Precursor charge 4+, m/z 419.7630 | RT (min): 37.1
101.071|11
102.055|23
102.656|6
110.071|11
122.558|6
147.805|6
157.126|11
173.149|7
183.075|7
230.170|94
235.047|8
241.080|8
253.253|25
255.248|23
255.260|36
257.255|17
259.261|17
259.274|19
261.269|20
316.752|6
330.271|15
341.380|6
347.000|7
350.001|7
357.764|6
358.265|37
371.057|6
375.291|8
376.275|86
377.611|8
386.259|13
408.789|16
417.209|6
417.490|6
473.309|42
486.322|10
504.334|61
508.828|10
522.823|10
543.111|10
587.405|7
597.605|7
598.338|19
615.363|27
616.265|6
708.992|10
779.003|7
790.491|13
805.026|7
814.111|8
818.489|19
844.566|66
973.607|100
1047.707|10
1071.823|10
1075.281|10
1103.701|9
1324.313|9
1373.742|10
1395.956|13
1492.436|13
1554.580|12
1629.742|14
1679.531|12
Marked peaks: 101.071 Q immonium, 102.055 E immonium, 230.170 whole tag, 330.271 a1, 358.265 b1, 376.275 y1, 486.322 y2-H2O, 504.334 y2, 522.823 b5^2+, 615.363 y3-NH3, 844.566 b3, 973.607 b4
Top hit: (+229.16)-KK(+229.16)EEAQQK(+229.16) (uncertain) or K(+229.16)K(+229.16)EEAQQK(+229.16) (outside chance)
Protein match: MICOS complex subunit MIC60 (MGAL_10B032260, A0A8B6F587)
Protein positions: 171-178
Organism: Mytilus galloprovincialis
Observed mass: 1675.023 Da

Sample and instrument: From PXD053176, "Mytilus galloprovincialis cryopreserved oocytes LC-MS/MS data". The sample is from Mytilus galloprovincialis. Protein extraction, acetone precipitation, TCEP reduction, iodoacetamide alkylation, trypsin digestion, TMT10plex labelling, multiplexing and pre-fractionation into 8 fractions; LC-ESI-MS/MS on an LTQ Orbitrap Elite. Conditions of this sample: material: oocytes; multiplexed conditions: seawater control, DMSO 1.5 M, ethylene glycol 1.5 M, each cryoprotectant with flash freezing or monitored slow freezing; fraction: 4. The protease used was trypsin. The data come from LTQ Orbitrap Elite.